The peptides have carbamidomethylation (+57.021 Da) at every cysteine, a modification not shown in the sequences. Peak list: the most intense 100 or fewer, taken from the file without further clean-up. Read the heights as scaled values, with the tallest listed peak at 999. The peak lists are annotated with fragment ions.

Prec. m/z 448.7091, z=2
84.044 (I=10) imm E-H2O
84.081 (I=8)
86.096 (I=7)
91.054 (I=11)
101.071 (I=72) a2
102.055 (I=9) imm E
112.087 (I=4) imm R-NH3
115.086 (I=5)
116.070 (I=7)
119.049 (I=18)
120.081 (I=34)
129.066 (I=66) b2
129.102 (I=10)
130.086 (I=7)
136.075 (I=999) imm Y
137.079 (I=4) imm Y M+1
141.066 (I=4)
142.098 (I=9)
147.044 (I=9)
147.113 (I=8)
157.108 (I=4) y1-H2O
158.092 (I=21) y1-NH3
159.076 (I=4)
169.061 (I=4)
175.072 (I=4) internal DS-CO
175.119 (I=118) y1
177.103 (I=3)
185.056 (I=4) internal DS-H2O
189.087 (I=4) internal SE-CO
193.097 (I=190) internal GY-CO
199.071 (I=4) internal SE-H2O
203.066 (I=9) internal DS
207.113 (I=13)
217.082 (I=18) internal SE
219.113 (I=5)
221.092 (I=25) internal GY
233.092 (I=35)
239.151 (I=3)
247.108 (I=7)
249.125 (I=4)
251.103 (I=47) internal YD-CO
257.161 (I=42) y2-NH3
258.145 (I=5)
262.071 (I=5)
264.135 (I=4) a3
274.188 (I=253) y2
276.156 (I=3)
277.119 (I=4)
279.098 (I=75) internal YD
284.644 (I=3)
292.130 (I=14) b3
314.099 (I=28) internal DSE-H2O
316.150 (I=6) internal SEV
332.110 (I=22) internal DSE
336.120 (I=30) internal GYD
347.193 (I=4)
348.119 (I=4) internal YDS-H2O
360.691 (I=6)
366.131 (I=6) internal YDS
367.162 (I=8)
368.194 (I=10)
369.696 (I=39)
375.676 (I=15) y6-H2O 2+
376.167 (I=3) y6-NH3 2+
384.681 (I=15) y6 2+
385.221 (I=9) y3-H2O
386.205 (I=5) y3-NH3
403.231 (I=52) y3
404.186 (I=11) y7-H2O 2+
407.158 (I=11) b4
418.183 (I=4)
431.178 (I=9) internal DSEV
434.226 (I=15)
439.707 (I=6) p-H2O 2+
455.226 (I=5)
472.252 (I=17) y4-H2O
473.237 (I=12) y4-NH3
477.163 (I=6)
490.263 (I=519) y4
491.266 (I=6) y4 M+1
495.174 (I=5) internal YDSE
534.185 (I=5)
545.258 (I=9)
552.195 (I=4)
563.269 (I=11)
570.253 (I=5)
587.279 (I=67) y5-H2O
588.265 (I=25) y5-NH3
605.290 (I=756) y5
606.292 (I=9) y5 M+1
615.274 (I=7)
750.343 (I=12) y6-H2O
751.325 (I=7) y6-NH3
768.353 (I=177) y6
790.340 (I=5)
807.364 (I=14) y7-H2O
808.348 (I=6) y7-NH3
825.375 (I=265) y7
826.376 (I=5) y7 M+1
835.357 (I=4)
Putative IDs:
#1 AGYDSEVR: 99%
Precursor mass error: +0.1 ppm | Share of listed intensity explained: 92% | Cleavages seen: 7 of 7 | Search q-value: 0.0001 | Organism: Pisum sativum

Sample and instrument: Sample species: Lathyrus oleraceus. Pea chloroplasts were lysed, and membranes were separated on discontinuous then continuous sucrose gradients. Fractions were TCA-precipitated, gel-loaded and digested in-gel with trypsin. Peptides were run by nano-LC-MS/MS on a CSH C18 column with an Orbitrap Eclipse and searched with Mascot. Experimental condition: material: chloroplast membrane fraction; extract: sucrose gradient membrane fraction, in-gel tryptic digest. The proteins were cleaved with trypsin. Run on Orbitrap Eclipse.